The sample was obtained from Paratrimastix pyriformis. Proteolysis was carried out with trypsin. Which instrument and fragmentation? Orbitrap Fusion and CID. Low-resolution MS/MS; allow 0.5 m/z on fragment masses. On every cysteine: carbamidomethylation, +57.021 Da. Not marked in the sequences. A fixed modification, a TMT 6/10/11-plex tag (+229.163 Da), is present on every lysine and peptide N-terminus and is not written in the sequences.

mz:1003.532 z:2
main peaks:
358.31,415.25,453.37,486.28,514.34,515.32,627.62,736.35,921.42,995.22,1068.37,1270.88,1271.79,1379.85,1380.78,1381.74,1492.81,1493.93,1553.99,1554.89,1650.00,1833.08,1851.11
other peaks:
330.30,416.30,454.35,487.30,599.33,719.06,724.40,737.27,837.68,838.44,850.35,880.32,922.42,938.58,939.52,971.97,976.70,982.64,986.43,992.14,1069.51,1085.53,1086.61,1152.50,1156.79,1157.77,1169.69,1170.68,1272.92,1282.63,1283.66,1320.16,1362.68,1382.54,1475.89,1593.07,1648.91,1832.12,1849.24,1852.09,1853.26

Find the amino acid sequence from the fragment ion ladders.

The precursor's neutral mass is 2005.049 Da, given m/z 1003.532 and charge 2+.

y series, reading in from the C-terminus, initial value water plus a proton (19.018):
y 453.37: +434.35 = unidentified residues
y 736.35: +282.98 = a gap consistent with P + W
y 850.35: +114.00 = N
y 921.42: +71.07 = A
y 1068.37: +146.95 = F
y 1169.69: +101.32 = T
y 1282.63: +112.94 = L/I
y 1379.85: +97.22 = P
y 1492.81: +112.96 = L/I
y 1648.91: +156.10 = a gap consistent with R, or G + V
From the last y ion up to MH+: 357.15 = Q with the terminal +229.16

For the b series, read from the N-terminus and start from a proton (1.007):
b1 358.31: +357.30 = Q with the terminal +229.16
b2 415.25: +56.94 = G
b3 514.34: +99.09 = V
b4 627.62: +113.28 = L/I
b5 724.40: +96.78 = P
b6 837.68: +113.28 = L/I
b7 938.58: +100.90 = T
b8 1085.53: +146.95 = F
b9 1156.79: +71.26 = A
b10 1270.88: +114.09 = N
b 1553.99: +283.11 = a gap consistent with P + W
b 1832.12: +278.13 = a gap consistent with D + Y, or F + M, or M + M(+15.99)
Gap between the last b ion and the whole peptide (MH+, less water): 155.93 = R

The steps fix QGVLPLTFAN<gap 283.11><gap 278.13>R, where a mass stands for residues that they leave open. L stands for leucine or isoleucine, which have the same mass.

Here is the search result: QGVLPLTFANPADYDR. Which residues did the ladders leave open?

283.11 = PAD (calculated 283.117)
278.13 = YD (calculated 278.090)
The whole peptide comes to 2005.047 Da, against 2005.049 measured.

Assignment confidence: secure, 99%
Fragment matches: b4 627.62; y12 1379.85; b3 514.34; y3 453.37; b3 M+1 515.32; b2 415.25; b1 358.31; a3 486.28; b13 1553.99; y6 736.35; y13 1492.81; y9 1068.37; b10 1270.88; y8 921.42; y10 1169.69; b6 837.68; b7 938.58; y9 M+1 1069.51; a4 599.33; y15 1648.91; y3 M+1 454.35; a1 330.30; b15 1832.12; b9 1156.79; y12-NH3 1362.68; b7 M+1 939.52; b2 M+1 416.30; y6 M+1 737.27; y7 850.35; y13-NH3 1475.89; b5 724.40; b9 M+1 1157.77; y11 1282.63; b8 1085.53; y10-NH3 1152.50